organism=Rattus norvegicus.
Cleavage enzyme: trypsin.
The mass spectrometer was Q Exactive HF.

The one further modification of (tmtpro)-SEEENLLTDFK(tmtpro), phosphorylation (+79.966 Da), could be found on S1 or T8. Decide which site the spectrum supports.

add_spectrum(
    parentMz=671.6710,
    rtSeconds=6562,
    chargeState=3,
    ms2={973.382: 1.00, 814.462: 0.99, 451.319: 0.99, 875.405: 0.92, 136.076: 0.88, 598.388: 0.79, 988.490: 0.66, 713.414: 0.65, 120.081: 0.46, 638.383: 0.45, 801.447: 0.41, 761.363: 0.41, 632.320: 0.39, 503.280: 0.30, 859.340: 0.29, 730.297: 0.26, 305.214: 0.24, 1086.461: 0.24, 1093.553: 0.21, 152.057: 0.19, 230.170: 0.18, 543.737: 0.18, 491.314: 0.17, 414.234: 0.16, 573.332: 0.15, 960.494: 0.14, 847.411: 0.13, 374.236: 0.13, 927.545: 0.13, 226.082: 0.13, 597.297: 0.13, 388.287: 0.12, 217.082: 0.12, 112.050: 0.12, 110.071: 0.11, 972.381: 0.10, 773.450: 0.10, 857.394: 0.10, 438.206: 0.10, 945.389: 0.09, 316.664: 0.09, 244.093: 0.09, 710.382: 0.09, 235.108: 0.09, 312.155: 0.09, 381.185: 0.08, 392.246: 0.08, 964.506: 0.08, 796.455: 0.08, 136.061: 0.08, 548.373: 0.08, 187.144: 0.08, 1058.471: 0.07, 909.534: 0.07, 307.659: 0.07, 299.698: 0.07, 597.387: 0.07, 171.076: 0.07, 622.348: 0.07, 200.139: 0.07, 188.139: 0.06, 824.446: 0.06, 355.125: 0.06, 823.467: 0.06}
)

Site = S1; peptide = (tmtpro)-S(ph)EEENLLTDFK(tmtpro). For y4 at 814.462, b4 at 859.340 and b5 at 973.382, S1 gives a match and placement on T8 gives none.

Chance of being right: 0.99
Ions assigned: 973.38 b5, 814.46 y4, 451.32 y1, 875.41 b5-H3PO4, 598.39 y2, 988.49 b6-H3PO4, 713.41 y3, 120.08 Imm-F, 761.36 b4-H3PO4, 632.32 b3-H3PO4, 503.28 b2-H3PO4, 859.34 b4, 730.30 b3, 305.21 tag ion, 1086.46 b6, 927.55 y5, 226.08 int. EN-H2O, 217.08 int. TD, 945.39 a5, 244.09 int. EN, 796.46 y4-H2O, 1058.47 a6, 909.53 y5-H2O, 299.70 y2²⁺